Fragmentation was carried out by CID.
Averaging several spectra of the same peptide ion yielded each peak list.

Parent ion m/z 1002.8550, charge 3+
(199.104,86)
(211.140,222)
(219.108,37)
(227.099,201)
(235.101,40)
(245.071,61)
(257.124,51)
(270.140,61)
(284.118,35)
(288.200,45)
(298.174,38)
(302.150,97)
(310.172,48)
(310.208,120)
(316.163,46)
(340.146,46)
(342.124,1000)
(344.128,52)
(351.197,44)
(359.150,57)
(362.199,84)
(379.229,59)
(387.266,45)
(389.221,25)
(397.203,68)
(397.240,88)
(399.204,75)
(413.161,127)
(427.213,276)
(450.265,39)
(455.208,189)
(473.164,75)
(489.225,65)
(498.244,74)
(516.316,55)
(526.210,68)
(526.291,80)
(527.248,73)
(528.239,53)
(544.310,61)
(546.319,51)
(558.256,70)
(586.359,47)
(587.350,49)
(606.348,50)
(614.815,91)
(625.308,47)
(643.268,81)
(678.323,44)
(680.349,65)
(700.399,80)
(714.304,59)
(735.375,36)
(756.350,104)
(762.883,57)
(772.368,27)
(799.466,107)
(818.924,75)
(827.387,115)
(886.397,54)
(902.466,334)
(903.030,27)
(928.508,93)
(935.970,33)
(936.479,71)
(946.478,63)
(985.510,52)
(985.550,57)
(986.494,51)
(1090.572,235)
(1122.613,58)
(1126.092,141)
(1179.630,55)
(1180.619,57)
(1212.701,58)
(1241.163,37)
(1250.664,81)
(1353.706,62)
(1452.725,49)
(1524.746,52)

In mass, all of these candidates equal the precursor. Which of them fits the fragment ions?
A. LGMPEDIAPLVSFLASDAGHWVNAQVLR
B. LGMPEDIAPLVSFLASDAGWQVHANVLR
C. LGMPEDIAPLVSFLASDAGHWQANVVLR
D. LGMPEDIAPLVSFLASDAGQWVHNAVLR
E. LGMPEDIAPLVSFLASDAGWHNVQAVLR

Option A, LGMPEDIAPLVSFLASDAGHWVNAQVLR. Matched fragment ions of the b and y series: 21 for A, 17 for B, 19 for C, 17 for D and 19 for E.

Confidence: 0.99
Peaks accounted for: 288.200 [y2] | 302.150 [b3] | 310.208 [internal PLV] | 342.124 [internal PED] | 387.266 [y3] | 397.203 [internal DIAP] | 397.240 [internal PLVS] | 399.204 [b4] | 455.208 [internal PEDI] | 473.164 [internal MPED] | 528.239 [b5] | 544.310 [internal PLVSF] | 586.359 [y5] | 643.268 [b6] | 700.399 [y6] | 756.350 [b7] | 799.466 [y7] | 818.924 [y15++] | 827.387 [b8] | 902.466 [y25+++] | 935.970 [y17++] | 936.479 [y17++ 13C] | 985.510 [y18++] | 985.550 [y8] | 1090.572 [y20++] | 1122.613 [y9] | 1126.092 [y21++] | 1179.630 [y10] | 1180.619 [y10 13C] | 1250.664 [y11] | 1452.725 [y13]